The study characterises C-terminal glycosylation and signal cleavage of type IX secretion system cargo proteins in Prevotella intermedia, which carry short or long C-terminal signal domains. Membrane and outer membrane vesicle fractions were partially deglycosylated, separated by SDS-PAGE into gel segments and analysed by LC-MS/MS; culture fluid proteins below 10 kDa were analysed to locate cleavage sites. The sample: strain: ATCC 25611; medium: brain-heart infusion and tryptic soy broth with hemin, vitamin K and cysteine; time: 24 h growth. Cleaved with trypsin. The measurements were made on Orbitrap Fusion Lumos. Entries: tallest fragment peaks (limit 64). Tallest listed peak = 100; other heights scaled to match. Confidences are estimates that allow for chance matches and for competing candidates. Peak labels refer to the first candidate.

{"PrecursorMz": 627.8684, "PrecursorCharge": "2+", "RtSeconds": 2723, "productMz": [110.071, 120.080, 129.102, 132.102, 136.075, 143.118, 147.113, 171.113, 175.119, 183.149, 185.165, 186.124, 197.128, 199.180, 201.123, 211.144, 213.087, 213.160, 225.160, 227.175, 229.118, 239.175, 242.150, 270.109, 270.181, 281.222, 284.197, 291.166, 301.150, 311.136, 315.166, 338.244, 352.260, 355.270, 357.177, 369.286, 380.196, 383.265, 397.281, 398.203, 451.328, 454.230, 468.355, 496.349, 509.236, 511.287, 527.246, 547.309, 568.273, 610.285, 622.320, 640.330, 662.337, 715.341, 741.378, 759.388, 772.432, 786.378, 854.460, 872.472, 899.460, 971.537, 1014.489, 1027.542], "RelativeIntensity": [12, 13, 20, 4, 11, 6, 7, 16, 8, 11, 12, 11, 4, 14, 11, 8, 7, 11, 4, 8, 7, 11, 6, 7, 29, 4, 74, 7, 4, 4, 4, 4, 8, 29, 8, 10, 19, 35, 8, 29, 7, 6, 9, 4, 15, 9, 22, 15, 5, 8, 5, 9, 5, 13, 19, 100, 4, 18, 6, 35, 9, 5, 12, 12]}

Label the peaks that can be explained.
- a2, 143.118
- b2, 171.113
- y1, 175.119
- b3, 284.197
- a4, 355.270
- y6++, 380.196
- b4, 383.265
- internal-AIVI, 397.281
- a5, 468.355
- b5, 496.349
- y6, 759.388
- y7, 872.472
- y8, 971.537

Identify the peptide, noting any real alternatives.
VAIVILNWNGR (prob. 0.98)

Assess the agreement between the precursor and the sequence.
A theoretical m/z of 627.8695 puts the error at -1.7 ppm.

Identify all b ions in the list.
b2, b3, b4 and b5.